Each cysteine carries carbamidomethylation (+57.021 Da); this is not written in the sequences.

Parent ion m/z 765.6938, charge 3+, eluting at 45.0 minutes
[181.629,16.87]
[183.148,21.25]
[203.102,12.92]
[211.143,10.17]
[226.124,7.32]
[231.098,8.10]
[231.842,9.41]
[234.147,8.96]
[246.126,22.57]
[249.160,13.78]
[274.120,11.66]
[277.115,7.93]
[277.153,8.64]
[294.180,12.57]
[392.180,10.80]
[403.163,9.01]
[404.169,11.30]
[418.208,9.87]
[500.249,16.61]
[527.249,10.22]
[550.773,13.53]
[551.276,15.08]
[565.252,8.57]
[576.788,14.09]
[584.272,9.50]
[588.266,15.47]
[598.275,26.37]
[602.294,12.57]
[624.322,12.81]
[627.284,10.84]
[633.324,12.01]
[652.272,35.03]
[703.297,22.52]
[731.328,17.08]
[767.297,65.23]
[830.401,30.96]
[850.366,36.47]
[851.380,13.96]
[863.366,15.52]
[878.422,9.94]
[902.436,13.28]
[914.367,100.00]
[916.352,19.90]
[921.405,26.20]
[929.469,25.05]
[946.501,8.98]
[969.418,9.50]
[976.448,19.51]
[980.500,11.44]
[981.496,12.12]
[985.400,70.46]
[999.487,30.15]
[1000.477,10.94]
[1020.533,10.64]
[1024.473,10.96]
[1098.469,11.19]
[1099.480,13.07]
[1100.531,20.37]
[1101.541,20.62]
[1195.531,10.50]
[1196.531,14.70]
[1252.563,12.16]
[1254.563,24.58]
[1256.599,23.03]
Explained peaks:
  418.21 y3 +ENR
  652.27 y5 +SM[Oxidation]
  767.30 y6 +D
  914.37 y7 +F
  985.40 y8 +A
  1098.47 y9 +L
  1195.53 y10 +P
  598.28 y10++
  1252.56 y11 +G
  231.10 b2 +TE
  602.29 b5 +GKW
  731.33 b6 +E
  830.40 b7 +V
  929.47 b8 +V
  1100.53 b10 +NG
  550.77 b10++
  274.12 y4-H2O++
  703.30 y6-CH4SO
  850.37 y7-CH4SO
  921.41 y8-CH4SO
  1024.47 y18-NH3++
  584.27 b5-H2O
  203.10 a2
  183.15 internal-PL-CO
  211.14 internal-PL
  551.28 b10++ M+1
  1099.48 y9 M+1
  1101.54 b10 M+1
  1196.53 y10 M+1
Match: TEGKWEVVNGPLAFDSM[Oxidation]ENR
Confidence in the match: very high, 99%
Modified residues: oxidation on M17; Formula: C99H151N27O34S; Precursor error: -1.8 ppm; Intensity explained: 59%; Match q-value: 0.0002; Protein's organism: Saccharomyces cerevisiae; Precursor neutral mass: 2294.060 Da; Peptide ends: one end was not made by the enzyme; Stretches of unproven order: T1-E2, G3-W5, S16-M17, E18-R20

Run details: Derived from Saccharomyces cerevisiae. Vacuole isolation from stationary-phase cells; digestion with the Preomics iST kit; label-free DDA on an Orbitrap Eclipse with FAIMS (-45/-65 V); Proteome Discoverer search against UniProt yeast, 1% FDR. Conditions of this sample: strain: BY4741; material: isolated vacuoles; genotype: wild type; time: stationary phase. Peptides were generated by digestion with trypsin. Spectra were recorded on Orbitrap Eclipse using HCD fragmentation.